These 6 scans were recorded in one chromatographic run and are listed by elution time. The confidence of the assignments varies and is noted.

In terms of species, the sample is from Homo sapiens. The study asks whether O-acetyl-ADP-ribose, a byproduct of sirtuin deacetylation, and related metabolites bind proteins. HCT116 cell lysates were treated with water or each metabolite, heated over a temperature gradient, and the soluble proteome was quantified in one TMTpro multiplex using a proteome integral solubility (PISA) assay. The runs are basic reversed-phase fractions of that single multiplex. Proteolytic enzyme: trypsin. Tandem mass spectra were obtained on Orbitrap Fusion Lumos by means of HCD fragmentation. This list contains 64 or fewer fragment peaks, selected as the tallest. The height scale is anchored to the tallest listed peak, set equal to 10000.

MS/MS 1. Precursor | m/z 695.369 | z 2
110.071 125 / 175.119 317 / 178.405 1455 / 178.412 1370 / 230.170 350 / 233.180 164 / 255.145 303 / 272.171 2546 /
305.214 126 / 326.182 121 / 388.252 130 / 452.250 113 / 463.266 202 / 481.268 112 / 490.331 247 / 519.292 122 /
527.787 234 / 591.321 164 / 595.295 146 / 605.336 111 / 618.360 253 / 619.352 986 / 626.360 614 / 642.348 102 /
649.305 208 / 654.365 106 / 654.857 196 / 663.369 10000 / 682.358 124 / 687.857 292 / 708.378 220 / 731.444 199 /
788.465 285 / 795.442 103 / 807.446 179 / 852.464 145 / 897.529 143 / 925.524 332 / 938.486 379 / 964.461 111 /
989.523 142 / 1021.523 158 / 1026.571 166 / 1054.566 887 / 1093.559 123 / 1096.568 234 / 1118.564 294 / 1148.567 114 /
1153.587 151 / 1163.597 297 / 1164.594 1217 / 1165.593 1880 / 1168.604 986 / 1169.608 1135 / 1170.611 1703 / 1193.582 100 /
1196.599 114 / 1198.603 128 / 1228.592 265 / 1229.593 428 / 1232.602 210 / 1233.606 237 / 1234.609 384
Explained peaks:
- 175.119: y1
- 272.171: y2
- 595.295: y5
- 708.378: y6
- 807.446: y7
- 938.486: y8
- 452.250: b1
- 682.358: b3
- 795.442: b4
- 852.464: b5
- 989.523: b6
- 1118.564: b7
- 255.145: y2-NH3
- 519.292: b2-CH4SO
- 618.360: b3-CH4SO
- 731.444: b4-CH4SO
- 788.465: b5-CH4SO
- 925.524: b6-CH4SO
- 1054.566: b7-CH4SO
- 654.365: a3
- 663.369: precursor-CH4SO++
- 110.071: imm H
- 305.214: whole tag
Proposed sequence: (+304.21)-M(+15.99)MVLGHEPR
Match probability: 0.99

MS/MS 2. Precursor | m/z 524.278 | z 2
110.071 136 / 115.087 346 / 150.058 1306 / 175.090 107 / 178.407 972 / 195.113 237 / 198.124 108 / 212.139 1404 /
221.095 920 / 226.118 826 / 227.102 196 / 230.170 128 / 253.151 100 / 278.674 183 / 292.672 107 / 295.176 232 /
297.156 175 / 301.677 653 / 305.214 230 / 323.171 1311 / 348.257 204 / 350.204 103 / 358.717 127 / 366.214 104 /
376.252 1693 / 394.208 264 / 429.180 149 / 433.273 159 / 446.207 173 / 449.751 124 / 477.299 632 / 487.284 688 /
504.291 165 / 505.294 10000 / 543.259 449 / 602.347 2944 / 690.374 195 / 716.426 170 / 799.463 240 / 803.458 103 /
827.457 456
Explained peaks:
- 150.058: y1
- 221.095: y2
- 446.207: y4
- 543.259: y5
- 376.252: b1
- 505.294: b2
- 602.347: b3
- 827.457: b5
- 429.180: y4-NH3
- 487.284: b2-H2O
- 348.257: a1
- 477.299: a2
- 799.463: a5
- 195.113: PP internal
- 198.124: PQ-CO internal
- 226.118: PQ internal
- 227.102: EP internal
- 297.156: PQA internal
- 323.171: PPQ internal
- 394.208: PPQA internal
- 305.214: whole tag
Proposed sequence: (+304.21)-AEPPQAM
Match probability: 0.95

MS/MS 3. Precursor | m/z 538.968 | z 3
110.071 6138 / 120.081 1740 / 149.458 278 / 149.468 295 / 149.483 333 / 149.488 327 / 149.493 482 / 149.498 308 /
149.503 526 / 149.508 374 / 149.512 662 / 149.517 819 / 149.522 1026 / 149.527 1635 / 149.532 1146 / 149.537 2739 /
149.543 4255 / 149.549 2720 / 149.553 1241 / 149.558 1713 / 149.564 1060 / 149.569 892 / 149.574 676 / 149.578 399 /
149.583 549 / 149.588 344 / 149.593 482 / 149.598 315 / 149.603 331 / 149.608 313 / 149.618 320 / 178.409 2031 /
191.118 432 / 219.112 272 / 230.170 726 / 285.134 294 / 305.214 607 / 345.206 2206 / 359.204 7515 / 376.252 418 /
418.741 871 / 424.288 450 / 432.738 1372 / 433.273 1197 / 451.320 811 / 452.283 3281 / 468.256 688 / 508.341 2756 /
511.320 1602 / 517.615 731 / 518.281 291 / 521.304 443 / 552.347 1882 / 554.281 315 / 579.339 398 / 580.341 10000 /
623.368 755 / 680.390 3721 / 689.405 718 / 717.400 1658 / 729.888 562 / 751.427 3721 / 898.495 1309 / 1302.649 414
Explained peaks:
- 451.320: y1
- 508.341: y2
- 623.368: y3
- 680.390: y4
- 751.427: y5
- 898.495: y6
- 518.281: y7++
- 376.252: b1
- 433.273: b2
- 580.341: b3
- 717.400: b4
- 359.204: b4++
- 432.738: b5++
- 468.256: b6++
- 554.281: b8++
- 552.347: a3
- 689.405: a4
- 191.118: FA-CO internal
- 219.112: FA internal
- 285.134: FH internal
- 110.071: imm H
- 120.081: imm F
- 305.214: whole tag
Proposed sequence: (+304.21)-AGFHFAGDGK(+304.21)
Match probability: 0.99

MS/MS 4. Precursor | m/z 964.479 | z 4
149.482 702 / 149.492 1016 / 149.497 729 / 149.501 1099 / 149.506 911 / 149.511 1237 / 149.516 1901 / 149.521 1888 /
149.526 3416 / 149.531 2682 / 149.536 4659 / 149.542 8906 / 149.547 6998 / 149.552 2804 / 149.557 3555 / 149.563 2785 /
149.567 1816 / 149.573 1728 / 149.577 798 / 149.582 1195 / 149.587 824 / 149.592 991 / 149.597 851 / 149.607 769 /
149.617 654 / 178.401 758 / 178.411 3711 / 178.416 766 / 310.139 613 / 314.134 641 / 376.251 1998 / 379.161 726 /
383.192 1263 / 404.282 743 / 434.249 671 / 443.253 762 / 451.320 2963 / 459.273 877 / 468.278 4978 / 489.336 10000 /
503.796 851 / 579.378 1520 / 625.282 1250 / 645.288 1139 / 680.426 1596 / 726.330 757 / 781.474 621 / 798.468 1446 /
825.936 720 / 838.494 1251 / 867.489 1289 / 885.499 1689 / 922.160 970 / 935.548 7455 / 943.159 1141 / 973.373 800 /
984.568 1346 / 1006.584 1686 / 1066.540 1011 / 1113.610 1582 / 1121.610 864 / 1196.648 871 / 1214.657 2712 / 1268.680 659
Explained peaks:
- 451.320: y1
- 579.378: y2
- 680.426: y3
- 781.474: y4
- 838.494: y5
- 935.548: y6
- 468.278: y6++
- 1006.584: y7
- 503.796: y7++
- 1121.610: y8
- 1268.680: y9
- 825.936: y13++
- 376.251: b1
- 489.336: b2
- 798.468: b5
- 885.499: b6
- 984.568: b7
- 1113.610: b8
- 1214.657: b9
- 459.273: y6-H2O++
- 867.489: b6-H2O
- 1196.648: b9-H2O
- 310.139: PPD internal
- 314.134: PTD internal
- 383.192: PVAD internal
- 625.282: PPDSVE internal
- 645.288: PVADFD internal
Proposed sequence: (+304.21)-AIPPDSVETPTDSETDGSTPVADFDAPGTTQK(+304.21)
Match probability: 0.99

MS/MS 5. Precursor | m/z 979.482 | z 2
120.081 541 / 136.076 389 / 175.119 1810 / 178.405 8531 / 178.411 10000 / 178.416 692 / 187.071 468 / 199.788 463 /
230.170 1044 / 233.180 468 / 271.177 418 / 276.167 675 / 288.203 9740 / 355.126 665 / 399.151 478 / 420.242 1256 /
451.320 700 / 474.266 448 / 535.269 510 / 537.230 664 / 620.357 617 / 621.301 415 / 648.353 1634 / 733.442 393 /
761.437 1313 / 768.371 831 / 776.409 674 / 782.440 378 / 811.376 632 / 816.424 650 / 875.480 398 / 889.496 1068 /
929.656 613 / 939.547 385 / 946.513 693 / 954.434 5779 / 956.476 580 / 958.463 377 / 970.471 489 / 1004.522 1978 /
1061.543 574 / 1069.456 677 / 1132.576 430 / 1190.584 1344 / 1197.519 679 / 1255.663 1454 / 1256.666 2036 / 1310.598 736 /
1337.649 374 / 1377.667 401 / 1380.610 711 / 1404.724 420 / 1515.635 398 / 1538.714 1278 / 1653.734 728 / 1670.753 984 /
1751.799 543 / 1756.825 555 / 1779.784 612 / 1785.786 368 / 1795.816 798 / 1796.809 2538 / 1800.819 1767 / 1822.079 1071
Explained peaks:
- 175.119: y1
- 288.203: y2
- 621.301: y5
- 768.371: y6
- 954.434: y8
- 1069.456: y9
- 1197.519: y10
- 1310.598: y11
- 1538.714: y13
- 420.242: b1
- 535.269: b2
- 648.353: b3
- 761.437: b4
- 889.496: b5
- 1004.522: b6
- 1061.543: b7
- 1190.584: b8
- 1337.649: b9
- 1670.753: b12
- 271.177: y2-NH3
- 1653.734: b12-NH3
- 620.357: a3
- 733.442: a4
- 970.471: precursor-H2O++
- 187.071: GE internal
- 120.081: imm F
Proposed sequence: (+304.21)-DS(+27.99)LLQDGEFSMDLR
Match probability: 0.90

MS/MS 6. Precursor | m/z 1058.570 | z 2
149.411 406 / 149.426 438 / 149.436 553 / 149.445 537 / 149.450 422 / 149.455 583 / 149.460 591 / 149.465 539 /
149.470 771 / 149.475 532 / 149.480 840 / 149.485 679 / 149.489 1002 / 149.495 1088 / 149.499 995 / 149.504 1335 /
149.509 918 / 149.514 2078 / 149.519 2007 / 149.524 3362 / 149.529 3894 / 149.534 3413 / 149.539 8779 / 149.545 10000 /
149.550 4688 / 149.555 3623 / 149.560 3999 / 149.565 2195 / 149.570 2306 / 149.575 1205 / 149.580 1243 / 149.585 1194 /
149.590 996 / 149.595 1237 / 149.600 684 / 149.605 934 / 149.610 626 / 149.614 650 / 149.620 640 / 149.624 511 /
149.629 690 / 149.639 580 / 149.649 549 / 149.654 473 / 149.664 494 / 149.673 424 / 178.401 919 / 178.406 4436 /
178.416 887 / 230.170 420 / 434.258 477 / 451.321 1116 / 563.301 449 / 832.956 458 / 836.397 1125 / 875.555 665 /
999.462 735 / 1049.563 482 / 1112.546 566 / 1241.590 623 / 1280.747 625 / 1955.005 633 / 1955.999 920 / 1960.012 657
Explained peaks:
- 451.321: y1
- 875.555: y5
- 1280.747: y8
- 434.258: b1
- 563.301: b2
- 836.397: b5
- 999.462: b6
- 1112.546: b7
- 1241.590: b8
- 1049.563: precursor-H2O++
Proposed sequence: (+304.21)-EEASDYLELDT(-18.01)IK(+304.21)
Match probability: 0.20
Other candidates: (+304.21)-EEASDYLELD(-18.01)TIK(+304.21) (prob. 0.20)
The fragments leave the site open.